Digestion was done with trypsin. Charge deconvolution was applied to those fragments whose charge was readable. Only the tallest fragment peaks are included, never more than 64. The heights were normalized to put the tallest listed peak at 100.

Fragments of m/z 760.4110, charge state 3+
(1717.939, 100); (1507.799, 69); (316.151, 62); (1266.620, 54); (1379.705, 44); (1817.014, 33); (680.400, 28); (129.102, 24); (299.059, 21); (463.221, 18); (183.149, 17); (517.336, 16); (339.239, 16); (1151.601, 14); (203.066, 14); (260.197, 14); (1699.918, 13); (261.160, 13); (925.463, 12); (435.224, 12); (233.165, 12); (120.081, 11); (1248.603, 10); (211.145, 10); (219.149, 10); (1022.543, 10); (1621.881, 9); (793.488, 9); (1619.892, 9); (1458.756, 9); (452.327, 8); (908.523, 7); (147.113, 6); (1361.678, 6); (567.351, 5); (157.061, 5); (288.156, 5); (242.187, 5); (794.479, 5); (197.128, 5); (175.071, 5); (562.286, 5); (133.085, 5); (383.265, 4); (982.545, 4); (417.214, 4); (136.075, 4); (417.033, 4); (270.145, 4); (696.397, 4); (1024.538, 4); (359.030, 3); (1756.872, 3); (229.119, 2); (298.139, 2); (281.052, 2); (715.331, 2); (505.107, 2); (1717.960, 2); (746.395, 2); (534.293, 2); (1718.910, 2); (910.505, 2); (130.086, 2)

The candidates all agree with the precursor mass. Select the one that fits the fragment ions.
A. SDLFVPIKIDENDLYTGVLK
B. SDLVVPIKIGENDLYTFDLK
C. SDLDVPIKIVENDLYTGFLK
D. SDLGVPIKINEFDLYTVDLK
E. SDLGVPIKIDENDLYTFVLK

A. Number of matched b and y ions: 17 for A, 5 for B, 5 for C, 5 for D and 5 for E.

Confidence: very high
Peak labels:
147.113  y1
260.197  y2
517.336  y5
680.400  y6
793.488  y7
1022.543  y9
1151.601  y10
1266.620  y11
1379.705  y12
1507.799  y13
1717.939  y15
1817.014  y16
982.545  y17++
203.066  b2
316.151  b3
463.221  b4
562.286  b5
129.102  y1-H2O
130.086  y1-NH3
242.187  y2-H2O
1248.603  y11-H2O
1361.678  y12-H2O
1699.918  y15-H2O
298.139  b3-H2O
175.071  a2
288.156  a3
435.224  a4
534.293  a5
183.149  internal-PI-CO
197.128  internal-VP
211.145  internal-PI
229.119  internal-DL
233.165  internal-LF-CO
261.160  internal-LF
339.239  internal-PIK
452.327  internal-PIKI
567.351  internal-PIKID
696.397  internal-PIKIDE
120.081  immonium F
136.075  immonium Y